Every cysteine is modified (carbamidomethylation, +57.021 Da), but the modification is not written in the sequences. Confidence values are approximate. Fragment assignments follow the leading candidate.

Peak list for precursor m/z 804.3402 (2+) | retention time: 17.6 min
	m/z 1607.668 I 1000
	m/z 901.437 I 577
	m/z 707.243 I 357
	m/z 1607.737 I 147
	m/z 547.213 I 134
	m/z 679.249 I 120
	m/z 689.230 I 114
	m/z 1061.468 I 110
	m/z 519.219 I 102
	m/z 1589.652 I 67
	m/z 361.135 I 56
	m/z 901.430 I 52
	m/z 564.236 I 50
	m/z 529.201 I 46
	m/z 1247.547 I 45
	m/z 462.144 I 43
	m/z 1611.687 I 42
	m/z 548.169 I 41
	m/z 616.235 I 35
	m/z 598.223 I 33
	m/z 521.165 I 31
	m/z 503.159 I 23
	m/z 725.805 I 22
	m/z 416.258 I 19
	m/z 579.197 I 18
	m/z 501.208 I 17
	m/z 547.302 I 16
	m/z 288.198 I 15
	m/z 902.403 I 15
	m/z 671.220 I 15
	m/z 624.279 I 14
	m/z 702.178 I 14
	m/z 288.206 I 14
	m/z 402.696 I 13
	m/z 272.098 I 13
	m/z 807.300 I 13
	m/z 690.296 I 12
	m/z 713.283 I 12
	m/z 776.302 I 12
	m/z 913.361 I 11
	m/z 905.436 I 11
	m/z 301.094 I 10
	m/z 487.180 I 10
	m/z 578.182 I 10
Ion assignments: y2 = 288.206; b4 = 361.135; y6²⁺ = 402.696; y3 = 416.258; internal DWC = 462.144; a5 = 519.219; b5-H2O = 529.201; b5 = 547.213; y4 = 547.302; y9²⁺ = 624.279; a6 = 679.249; b6-H2O = 689.230; b6 = 707.243; y7 = 901.437; y8 = 1061.468; y9 = 1247.547; prec = 1607.668
First choice: TGSDWCPPCMQLR (confidence 0.99)
Monoisotopic mass: 1606.6691 Da | Bonds covered: 7 of 12 | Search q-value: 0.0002 | Taxon: Akkermansia muciniphila | Precursor neutral mass: 1606.666 Da | Cleavage: one end was not made by the enzyme

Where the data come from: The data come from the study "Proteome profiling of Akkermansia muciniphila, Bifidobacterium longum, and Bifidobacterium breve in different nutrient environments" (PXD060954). The sample under study is from Akkermansia muciniphila ATCC BAA-835. Experimental condition: strain: ATCC BAA-835; treatment: monoculture; medium: BHI base medium; material: cell pellet; time: 24 h. Digestion: trypsin. Instrument | timsTOF Pro.